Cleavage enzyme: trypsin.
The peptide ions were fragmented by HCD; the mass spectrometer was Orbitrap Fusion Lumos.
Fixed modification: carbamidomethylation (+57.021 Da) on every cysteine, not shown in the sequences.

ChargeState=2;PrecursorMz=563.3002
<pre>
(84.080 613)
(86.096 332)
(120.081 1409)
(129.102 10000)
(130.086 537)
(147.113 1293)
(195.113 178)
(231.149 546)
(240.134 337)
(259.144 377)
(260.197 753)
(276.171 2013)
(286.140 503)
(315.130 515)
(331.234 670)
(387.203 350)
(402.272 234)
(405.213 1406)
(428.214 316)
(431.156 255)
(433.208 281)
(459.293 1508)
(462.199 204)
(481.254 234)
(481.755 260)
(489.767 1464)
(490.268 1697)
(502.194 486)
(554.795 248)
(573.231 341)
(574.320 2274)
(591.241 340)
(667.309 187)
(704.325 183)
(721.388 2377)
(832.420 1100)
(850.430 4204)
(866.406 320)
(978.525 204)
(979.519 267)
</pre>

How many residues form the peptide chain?
10 residues.

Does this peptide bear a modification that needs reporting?
Yes, list deamidation on N5.

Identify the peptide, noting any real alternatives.
FKEFN[Deamidated]GAALK
ID confidence: firm, 99%

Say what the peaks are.
84.080 [imm K-17], 86.096 [imm L/I], 120.081 [imm F], 129.102 [y1-18], 130.086 [y1-17], 147.113 [y1], 259.144 [b2-17], 260.197 [y2], 276.171 [b2], 315.130 [int. N[Deamidated]GAA], 331.234 [y3], 387.203 [b3-18], 402.272 [y4], 405.213 [b3], 459.293 [y5], 481.254 [y9-17^2+], 481.755 [y9-17^2+ iso1], 489.767 [y9^2+], 490.268 [y9^2+ iso1], 574.320 [y6], 667.309 [b5], 721.388 [y7], 832.420 [y8-18], 850.430 [y8], 866.406 [b8], 978.525 [y9]